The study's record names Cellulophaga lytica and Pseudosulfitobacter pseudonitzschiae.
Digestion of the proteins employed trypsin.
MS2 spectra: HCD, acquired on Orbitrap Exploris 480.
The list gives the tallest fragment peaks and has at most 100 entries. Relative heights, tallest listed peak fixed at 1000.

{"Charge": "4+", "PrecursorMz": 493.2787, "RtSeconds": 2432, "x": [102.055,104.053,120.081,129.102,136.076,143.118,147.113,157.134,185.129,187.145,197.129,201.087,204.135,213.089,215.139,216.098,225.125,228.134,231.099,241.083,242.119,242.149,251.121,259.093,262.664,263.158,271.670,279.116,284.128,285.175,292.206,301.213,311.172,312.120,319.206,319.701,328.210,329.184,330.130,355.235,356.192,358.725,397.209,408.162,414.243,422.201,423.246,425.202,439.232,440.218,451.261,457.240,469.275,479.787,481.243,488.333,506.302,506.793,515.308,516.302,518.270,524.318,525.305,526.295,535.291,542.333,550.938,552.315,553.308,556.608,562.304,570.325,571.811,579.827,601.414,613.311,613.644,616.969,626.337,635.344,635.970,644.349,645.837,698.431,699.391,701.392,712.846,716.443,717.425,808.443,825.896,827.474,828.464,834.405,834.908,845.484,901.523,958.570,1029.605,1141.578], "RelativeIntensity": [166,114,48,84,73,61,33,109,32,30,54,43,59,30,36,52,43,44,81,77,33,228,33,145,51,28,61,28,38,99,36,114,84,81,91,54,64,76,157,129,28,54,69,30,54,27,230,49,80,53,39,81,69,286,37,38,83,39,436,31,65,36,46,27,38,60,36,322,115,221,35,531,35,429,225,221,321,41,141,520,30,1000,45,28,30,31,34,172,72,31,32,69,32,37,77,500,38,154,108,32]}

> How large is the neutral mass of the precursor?
1969.086 Da, found by subtracting 1.00728 from the m/z and multiplying the difference by 4.

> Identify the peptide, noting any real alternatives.
IQLNTIEEAIEDIRKGK - 99%

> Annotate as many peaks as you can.
immonium E 102.055
y1-H2O 129.102
y1 147.113
internal AI-CO 157.134
internal AI 185.129
internal TI-CO 187.145
internal TI-H2O 197.129
internal EA 201.087
y2 204.135
internal TI 215.139
internal NT 216.098
b2-NH3 225.125
internal LN 228.134
internal EE-CO 231.099
internal EE-H2O 241.083
b2 242.149
internal EE 259.093
y5++ 301.213
internal LNT-H2O 311.172
internal EEA-H2O 312.120
internal LNT 329.184
internal EEA 330.130
b3 355.235
internal QLN 356.192
y6++ 358.725
y7-H2O++ 414.243
y7++ 423.246
internal QLNT 457.240
b4 469.275
y8++ 479.787
y4 488.333
y9-H2O++ 506.302
y9-NH3++ 506.793
y9++ 515.308
a5 542.333
b5-H2O 552.315
b5 570.325
y10++ 579.827
y5 601.414
y11-H2O++ 635.344
y11++ 644.349
y6-H2O 698.431
y6 716.443
y14++ 808.443
y7-H2O 827.474
y7-NH3 828.464
y7 845.484
y8 958.570
y9 1029.605

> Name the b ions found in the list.
b2, b3, b4 and b5.

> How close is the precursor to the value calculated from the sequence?
The error is +0.7 ppm relative to the theoretical m/z of 493.2784.

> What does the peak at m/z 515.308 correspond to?
Peak m/z 515.308 -> y9++: the last 9 residues (AIEDIRKGK), charge 2+.